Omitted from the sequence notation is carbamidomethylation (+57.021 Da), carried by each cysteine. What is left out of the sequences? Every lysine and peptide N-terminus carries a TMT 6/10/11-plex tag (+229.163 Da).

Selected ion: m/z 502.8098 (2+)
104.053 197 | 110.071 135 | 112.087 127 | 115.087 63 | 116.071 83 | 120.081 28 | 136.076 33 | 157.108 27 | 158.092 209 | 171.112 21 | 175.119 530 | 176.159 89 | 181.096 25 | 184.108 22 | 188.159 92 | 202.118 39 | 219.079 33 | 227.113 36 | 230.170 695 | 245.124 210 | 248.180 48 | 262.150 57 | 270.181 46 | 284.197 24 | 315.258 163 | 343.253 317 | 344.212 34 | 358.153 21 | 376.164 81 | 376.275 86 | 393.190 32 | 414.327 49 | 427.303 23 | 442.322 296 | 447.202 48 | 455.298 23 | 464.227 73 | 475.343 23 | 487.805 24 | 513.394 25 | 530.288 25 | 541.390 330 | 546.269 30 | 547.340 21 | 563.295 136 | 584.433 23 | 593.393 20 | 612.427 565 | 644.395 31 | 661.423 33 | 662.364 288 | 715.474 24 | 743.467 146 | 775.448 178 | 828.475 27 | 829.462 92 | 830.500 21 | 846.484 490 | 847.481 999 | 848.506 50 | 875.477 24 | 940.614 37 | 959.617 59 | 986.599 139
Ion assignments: 104.05 Imm-M, 112.09 Imm-R-NH3, 157.11 y1-H2O, 158.09 y1-NH3, 171.11 int(VA), 175.12 y1, 219.08 int(MS), 230.17 tag ion, 245.12 y2-NH3, 262.15 y2, 270.18 int(VVA), 315.26 a1, 343.25 b1, 376.16 y3-NH3, 393.19 y3, 414.33 a2, 442.32 b2, 447.20 y4-NH3, 464.23 y4, 513.39 a3, 541.39 b3, 546.27 y5-NH3, 563.30 y5, 584.43 a4, 612.43 b4, 662.36 y6, 715.47 a5, 743.47 b5, 830.50 b6
Interpretation: LVVAMSR
Confidence: 99%
Not ruled out: none close
PTMs: only the fixed ones
Elemental formula: C41[13C]4H82N11[15N]O11S
Share of listed intensity explained: 60%
Bond coverage: 6 of 6
Taxon: Nematostella vectensis
Residues whose order the peaks leave open: none

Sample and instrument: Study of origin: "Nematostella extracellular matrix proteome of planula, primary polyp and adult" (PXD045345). The specimen is from Nematostella vectensis. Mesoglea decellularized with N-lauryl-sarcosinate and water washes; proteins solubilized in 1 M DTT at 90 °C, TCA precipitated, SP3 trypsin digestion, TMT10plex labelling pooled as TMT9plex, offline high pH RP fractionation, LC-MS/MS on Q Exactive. Sample conditions: material: decellularized mesoglea (extracellular matrix). Cleavage enzyme: trypsin. Instrument | Q Exactive.